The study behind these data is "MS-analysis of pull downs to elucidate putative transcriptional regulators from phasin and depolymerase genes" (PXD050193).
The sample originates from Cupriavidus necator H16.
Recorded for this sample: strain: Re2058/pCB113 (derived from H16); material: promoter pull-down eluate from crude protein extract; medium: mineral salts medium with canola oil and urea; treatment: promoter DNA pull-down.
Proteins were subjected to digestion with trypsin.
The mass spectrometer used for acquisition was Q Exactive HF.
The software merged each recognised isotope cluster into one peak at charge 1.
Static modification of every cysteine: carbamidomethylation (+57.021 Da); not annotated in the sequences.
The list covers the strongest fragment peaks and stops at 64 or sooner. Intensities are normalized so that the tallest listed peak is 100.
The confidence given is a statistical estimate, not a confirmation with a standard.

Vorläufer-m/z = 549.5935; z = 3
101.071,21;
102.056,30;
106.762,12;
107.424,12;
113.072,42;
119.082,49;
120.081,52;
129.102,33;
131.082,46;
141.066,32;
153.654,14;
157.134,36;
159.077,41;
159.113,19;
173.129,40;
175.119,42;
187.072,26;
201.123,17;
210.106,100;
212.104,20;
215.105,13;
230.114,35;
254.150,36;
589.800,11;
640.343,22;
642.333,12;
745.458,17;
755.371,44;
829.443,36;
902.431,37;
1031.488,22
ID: GTLADGTEFDSSYKR
ID confidence: very likely
Next best: none found
Elemental formula: C70H107N19O27
Monoisotopic mass: 1645.7584 Da
From protein: Peptidyl-prolyl cis-trans isomerase (H16_B2178, Q0JZ64)
Location: 66-80
Taxon: Cupriavidus necator
Precursor neutral mass: 1645.759 Da
Residues whose order the peaks leave open: G1-T2, L3-T7, S11-K14
Labelled peaks: 102.056 (imm(E)) | 120.081 (imm(F)) | 131.082 (a2) | 141.066 (b2-H2O) | 159.077 (b2) | 175.119 (y1) | 254.150 (b3-H2O) | 640.343 (y5) | 755.371 (y6) | 902.431 (y7) | 1031.488 (y8)